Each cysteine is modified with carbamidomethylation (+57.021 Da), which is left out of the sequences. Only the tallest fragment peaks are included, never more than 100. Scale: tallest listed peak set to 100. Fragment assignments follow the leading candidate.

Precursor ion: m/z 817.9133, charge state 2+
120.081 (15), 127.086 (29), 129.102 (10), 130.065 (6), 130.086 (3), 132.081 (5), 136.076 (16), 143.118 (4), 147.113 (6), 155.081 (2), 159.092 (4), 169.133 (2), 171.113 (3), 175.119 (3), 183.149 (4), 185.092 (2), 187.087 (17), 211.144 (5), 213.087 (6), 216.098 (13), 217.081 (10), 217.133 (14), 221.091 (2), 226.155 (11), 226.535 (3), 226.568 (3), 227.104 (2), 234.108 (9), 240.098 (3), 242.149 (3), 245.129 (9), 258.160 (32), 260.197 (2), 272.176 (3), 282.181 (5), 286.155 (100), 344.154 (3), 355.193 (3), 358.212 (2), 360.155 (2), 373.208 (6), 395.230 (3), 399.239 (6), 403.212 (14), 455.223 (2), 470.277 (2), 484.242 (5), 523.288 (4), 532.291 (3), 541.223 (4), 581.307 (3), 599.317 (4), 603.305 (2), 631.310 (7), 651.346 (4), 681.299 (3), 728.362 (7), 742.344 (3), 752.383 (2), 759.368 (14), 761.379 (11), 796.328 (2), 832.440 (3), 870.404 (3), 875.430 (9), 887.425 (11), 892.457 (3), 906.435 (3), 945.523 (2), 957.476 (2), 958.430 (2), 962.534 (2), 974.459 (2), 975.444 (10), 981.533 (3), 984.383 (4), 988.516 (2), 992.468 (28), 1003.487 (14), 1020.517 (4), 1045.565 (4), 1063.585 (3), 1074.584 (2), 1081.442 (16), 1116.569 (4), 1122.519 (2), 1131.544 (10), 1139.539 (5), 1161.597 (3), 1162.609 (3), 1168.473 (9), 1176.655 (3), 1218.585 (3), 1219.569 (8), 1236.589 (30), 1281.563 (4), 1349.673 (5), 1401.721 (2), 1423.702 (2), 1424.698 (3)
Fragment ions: 234.108: y2 +QS, 992.468: y8, 1139.539: y9 +F, 1236.589: y10 +P, 1349.673: y11 +L, 286.155: b2 +VW, 399.239: b3 +L, 1401.721: b11, 216.098: y2-H2O, 217.081: y2-NH3, 344.154: y3-H2O, 974.459: y8-H2O, 975.444: y8-NH3, 1122.519: y9-NH3, 1218.585: y10-H2O, 1219.569: y10-NH3, 759.368: y12-H2O++, 258.160: a2, 183.149: internal LP-CO, 211.144: internal LP, 217.133: internal PF-CO, 226.155: internal PK, 245.129: internal PF, 358.212: internal LPF, 470.277: internal PFPK, 484.242: internal PKEE, 599.317: internal PFPKE, 631.310: internal PKEEF, 728.362: internal PFPKEE, 120.081: F immonium, 159.092: W immonium
Sequences that fit: {"VWLPFPKEEFQQS": 0.85}
Elemental formula: C79H111N17O21 | Cleavages seen: 5 of 12 | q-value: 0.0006 | Protein: Transglutaminase-like enzyme, predicted cysteine protease (Ferpe_2004, H9UEV9) | Species: Fervidobacterium pennivorans | Neutral mass: 1633.812 Da | Peptide ends: one end was not made by the enzyme | Order taken from the database: V1-W2, P6-Q11, Q12-S13

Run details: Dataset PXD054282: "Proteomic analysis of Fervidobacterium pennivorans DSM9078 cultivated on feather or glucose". This one is from Fervidobacterium pennivorans DSM 9078. The sample: strain: DSM 9078; genome: CP003260. Proteolysis: trypsin. Acquisition instrument: Orbitrap Exploris 480.